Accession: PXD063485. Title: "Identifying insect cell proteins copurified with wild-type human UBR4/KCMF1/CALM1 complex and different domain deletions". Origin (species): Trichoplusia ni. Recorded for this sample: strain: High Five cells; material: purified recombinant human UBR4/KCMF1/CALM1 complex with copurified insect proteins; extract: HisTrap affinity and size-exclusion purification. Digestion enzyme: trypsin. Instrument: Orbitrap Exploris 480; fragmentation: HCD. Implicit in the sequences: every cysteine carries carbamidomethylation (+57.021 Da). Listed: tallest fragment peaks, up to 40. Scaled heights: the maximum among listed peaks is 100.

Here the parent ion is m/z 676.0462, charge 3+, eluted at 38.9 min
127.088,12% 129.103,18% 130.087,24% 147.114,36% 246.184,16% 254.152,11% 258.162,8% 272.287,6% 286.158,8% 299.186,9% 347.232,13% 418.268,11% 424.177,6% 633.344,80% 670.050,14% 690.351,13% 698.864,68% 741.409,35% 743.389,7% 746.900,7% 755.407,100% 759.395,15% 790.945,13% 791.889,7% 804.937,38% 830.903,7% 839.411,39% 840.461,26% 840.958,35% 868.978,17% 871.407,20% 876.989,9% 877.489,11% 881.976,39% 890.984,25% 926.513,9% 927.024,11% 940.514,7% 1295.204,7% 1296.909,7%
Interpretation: GRLNRLPAAGSGDMIVATVK, 90%
Chemical formula: C86H152N28O26S; Precursor mass error: +0.7 ppm; Backbone bonds with an ion: 8 of 19; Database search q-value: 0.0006; Observed mass: 2025.117 Da; Residues whose order the peaks leave open: G1-R5, L6-D13
Interpreted peaks: b15++ = 755.407, b13++ = 633.344, b14++ = 698.864, b18-H2O++ = 881.976, b16++ = 804.937, y1 = 147.114, b17++ iso1 = 840.958, b17++ = 840.461, b18++ = 890.984, y1-NH3 = 130.087, y1-H2O = 129.103, y2 = 246.184, parent-H2O+++ = 670.050, y3 = 347.232, b14-NH3++ = 690.351, y4 = 418.268, b5++ = 299.186, b15-NH3++ = 746.900, b19++ = 940.514